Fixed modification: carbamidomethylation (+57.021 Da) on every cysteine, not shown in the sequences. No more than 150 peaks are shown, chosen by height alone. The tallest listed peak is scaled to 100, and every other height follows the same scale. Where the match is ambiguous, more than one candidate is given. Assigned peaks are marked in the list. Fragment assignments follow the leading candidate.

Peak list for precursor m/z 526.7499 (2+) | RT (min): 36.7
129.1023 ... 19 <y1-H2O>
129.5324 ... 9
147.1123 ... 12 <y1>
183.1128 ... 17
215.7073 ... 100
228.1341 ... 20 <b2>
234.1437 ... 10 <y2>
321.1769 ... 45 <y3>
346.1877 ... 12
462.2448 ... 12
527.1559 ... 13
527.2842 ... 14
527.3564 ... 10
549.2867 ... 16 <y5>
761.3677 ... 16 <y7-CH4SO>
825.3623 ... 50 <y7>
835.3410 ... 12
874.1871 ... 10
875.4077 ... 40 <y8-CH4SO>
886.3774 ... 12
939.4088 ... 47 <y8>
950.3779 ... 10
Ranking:
#1 INEM(ox)DISSK, probability 99%
Molecular formula: C42H73N11O18S | Calculated monoisotopic mass: 1051.4856 Da | Mass error: -0.3 ppm | Intensity explained: 54% | Cleavages seen: 6 of 8 | Residues whose order the peaks leave open: E3-M4, D5-I6

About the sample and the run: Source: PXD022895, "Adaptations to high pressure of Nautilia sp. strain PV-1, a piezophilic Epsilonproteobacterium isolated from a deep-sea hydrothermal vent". This one is from Nautilia sp. PV-1. Recorded for this sample: strain: PV-1; material: cells; genome: NZ_CP026530. Cleaved with trypsin. The mass spectrometer was Q Exactive HF.